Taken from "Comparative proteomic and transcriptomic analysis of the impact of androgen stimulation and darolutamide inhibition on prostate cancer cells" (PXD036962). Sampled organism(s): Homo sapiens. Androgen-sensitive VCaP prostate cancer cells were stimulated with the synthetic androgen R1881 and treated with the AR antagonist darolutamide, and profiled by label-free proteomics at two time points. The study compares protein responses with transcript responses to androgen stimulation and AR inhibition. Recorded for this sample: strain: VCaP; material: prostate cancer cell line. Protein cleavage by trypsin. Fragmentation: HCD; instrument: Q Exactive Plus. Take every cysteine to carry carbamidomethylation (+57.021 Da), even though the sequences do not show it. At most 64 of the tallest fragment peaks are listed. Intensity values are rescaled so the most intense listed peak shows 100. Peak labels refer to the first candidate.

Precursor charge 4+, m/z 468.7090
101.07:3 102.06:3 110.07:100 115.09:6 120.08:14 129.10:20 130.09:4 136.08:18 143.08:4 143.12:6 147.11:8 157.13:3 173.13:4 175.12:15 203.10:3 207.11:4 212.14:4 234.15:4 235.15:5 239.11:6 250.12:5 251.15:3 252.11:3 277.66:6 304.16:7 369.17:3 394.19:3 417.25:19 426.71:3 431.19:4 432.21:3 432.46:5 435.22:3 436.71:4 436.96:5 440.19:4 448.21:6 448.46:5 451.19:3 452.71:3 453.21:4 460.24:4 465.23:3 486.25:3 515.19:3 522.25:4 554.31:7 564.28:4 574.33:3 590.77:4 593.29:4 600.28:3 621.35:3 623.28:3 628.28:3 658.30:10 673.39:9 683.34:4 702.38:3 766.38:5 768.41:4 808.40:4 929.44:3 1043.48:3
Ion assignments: 175.12 y1 +R, 304.16 y2 +E, 417.25 y3 +L, 277.66 y4++ +H, 683.34 y5 +E, 453.21 y10+++, 239.11 b2 +HT, 515.19 b4 +EM(ox), 628.28 b5 +I, 440.19 b7++ +HN, 766.38 y6-CH4SO, 1043.48 y8-CH4SO, 451.19 b4-CH4SO, 564.28 b5-CH4SO, 431.19 b7-H2O++, 600.28 a5, 452.71 prec-CH4SO++++, 251.15 int. IH, 252.11 int. HN, 102.06 imm(E), 110.07 imm(H), 136.08 imm(Y)
Best hit: HTEM(ox)IHNYM(ox)EHLER
Est. probability: 99%
Next best: none
Theoretical neutral mass: 1870.8091 Da
Error: -1.2 ppm
Bond coverage: 9 of 13
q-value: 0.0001
Protein: C-Jun-amino-terminal kinase-interacting protein 4 (SPAG9, O60271)
Position in protein: 163-176
Measured neutral mass: 1870.807 Da
Order taken from the database: H1-T2, E3-M4, H6-N7, Y8-M9